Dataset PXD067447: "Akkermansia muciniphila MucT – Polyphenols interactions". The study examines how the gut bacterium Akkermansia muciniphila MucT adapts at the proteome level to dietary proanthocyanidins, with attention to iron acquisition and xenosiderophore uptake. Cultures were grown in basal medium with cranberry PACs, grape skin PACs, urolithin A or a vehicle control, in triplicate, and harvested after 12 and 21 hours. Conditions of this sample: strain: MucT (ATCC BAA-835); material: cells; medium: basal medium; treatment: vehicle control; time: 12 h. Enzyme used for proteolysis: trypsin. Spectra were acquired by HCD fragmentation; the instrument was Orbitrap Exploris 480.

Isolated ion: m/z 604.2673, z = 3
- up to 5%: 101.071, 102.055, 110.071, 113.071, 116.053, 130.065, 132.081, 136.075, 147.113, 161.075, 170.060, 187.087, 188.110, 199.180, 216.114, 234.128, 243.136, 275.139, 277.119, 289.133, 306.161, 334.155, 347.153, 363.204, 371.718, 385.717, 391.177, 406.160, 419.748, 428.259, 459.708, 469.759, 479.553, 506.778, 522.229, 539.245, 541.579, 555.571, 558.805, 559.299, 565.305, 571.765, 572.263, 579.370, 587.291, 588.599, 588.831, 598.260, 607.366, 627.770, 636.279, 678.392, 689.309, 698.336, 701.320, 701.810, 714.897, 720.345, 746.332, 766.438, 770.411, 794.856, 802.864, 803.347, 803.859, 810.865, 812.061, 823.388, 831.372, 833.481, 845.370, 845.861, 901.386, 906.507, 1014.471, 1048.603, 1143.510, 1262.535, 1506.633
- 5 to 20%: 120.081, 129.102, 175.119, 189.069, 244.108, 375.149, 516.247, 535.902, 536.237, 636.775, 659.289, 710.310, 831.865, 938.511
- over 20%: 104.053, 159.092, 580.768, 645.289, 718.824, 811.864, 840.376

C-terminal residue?
Arginine, written R.

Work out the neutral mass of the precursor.
1809.780 Da, where the mass equals 3 times (m/z − 1.00728).

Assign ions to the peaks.
175.119 y1; 522.229 y4; 659.289 y5; 459.708 y7++; 516.247 y8++; 580.768 y9++; 718.824 y11++; 479.553 y11+++; 811.864 y12++; 541.579 y12+++; 840.376 y13++; 189.069 b2; 375.149 b3; 645.289 b10++; 1014.471 y8-NH3; 1143.510 y9-NH3; 571.765 y9-H2O++; 710.310 y11-NH3++; 802.864 y12-H2O++; 803.347 y12-NH3++; 831.372 y13-H2O++; 831.865 y13-NH3++; 636.279 b10-H2O++; 636.775 b10-NH3++; 161.075 a2; 347.153 a3; 598.260 p-H2O+++; 216.114 internal GW-CO; 243.136 internal EI; 244.108 internal GW; 277.119 internal FE; 306.161 internal WF-CO; 334.155 internal WF; 391.177 internal GWF; 406.160 internal FEE; 102.055 imm E; 104.053 imm M; 110.071 imm H; 120.081 imm F; 159.092 imm W; 572.263 y9-H2O++ isotope

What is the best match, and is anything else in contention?
1) MGWFEEICRHSMER, 98%